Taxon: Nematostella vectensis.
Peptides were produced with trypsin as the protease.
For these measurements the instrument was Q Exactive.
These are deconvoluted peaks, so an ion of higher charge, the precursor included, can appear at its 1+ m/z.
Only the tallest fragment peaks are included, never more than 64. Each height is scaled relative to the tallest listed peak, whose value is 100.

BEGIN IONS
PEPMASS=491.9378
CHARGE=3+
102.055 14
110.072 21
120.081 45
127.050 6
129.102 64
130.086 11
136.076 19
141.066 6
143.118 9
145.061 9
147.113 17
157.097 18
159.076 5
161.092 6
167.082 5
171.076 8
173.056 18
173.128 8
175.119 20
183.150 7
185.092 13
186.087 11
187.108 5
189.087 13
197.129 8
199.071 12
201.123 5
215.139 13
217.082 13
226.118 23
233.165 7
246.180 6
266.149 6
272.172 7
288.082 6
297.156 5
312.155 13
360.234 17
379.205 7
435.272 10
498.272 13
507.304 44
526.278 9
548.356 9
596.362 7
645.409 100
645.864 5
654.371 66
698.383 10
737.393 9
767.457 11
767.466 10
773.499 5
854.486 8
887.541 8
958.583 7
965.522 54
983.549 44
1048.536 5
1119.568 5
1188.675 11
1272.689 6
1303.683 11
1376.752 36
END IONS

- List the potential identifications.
  1) PSTTEANKPLFIR (almost certain)

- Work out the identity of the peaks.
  [(645.409, "y5"), (120.081, "imm(F)"), (1376.752, "y12"), (175.119, "y1"), (157.097, "a2"), (102.055, "imm(E)"), (185.092, "b2"), (1188.675, "y10"), (435.272, "y3"), (548.356, "y4"), (887.541, "y7"), (958.583, "y8"), (1272.689, "y11-NH3"), (167.082, "b2-H2O"), (773.499, "y6")]